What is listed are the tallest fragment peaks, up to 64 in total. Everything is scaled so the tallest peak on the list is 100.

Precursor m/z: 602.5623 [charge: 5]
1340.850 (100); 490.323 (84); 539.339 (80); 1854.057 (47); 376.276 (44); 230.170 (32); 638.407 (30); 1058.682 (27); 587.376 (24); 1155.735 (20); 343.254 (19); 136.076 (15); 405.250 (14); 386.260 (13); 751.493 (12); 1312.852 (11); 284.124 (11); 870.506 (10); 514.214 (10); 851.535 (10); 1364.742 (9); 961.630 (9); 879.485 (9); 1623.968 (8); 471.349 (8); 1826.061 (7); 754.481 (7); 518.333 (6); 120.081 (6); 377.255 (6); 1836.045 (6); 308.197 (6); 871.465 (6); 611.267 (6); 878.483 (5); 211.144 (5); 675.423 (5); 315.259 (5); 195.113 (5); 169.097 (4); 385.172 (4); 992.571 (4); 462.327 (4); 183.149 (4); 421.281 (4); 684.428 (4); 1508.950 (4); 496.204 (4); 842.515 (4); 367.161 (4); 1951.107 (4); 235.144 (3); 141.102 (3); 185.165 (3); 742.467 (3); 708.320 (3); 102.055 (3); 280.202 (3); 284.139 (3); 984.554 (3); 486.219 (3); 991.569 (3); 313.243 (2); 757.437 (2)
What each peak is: 102.055 imm(E), 120.081 imm(F), 136.076 imm(Y), 141.102 int. PA-CO, 169.097 int. PA, 183.149 int. PL-CO, 195.113 int. PP, 211.144 int. PL, 230.170 tag ion, 284.124 int. PAD, 284.139 int. PW, 308.197 int. PPL, 315.259 a1, 343.254 b1, 376.276 y1, 385.172 int. PADT, 405.250 int. PPPL, 421.281 int. PPLL, 462.327 a2, 471.349 int. IK[TMT6plex], 490.323 b2, 514.214 int. PADTE, 518.333 int. PPPLL, 539.339 y2, 587.376 b3, 611.267 int. PADTEP, 638.407 y3, 684.428 b4, 751.493 y4, 754.481 int. PWIK[TMT6plex], 842.515 a5, 851.535 int. PPWIK[TMT6plex], 870.506 b5, 961.630 y6, 1058.682 y7, 1155.735 y8, 1312.852 a7, 1340.850 b7, 1508.950 b9, 1623.968 b10, 1826.061 a12, 1836.045 b12-H2O, 1854.057 b12, 1951.107 b13
Best match: [TMT6plex]-LFPPWIK[TMT6plex]PADTEPPPLLVYK[TMT6plex] - 0.99
Mods: a TMT 6/10/11-plex tag on the N-terminus, a TMT 6/10/11-plex tag on K7 and a TMT 6/10/11-plex tag on K20
Formula: C140[13C]12H233N26[15N]3O33
Precursor mass error: -0.3 ppm
Share of listed intensity explained: 89%
Bonds covered: 15 of 19
Source protein: Pre-mRNA-processing-splicing factor 8 (PRPF8, Q6P2Q9)
Protein positions: 935-954
Organism: Homo sapiens
Neutral mass: 3007.775 Da
Order not shown by the fragments: I6-K7, P8-A9, T11-E12, P15-L16

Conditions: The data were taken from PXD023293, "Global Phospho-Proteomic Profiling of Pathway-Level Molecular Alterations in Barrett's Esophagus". The sample was prepared from Homo sapiens. Conditions of this sample: material: esophageal biopsy; multiplexed: Barrett's esophagus, paired adjacent normal and non-Barrett's control biopsies. Digest: trypsin. The experiment used Q Exactive HF-X as its mass spectrometer. The peak lists were processed by MaxQuant, which moves fragments of known charge to their 1+ m/z.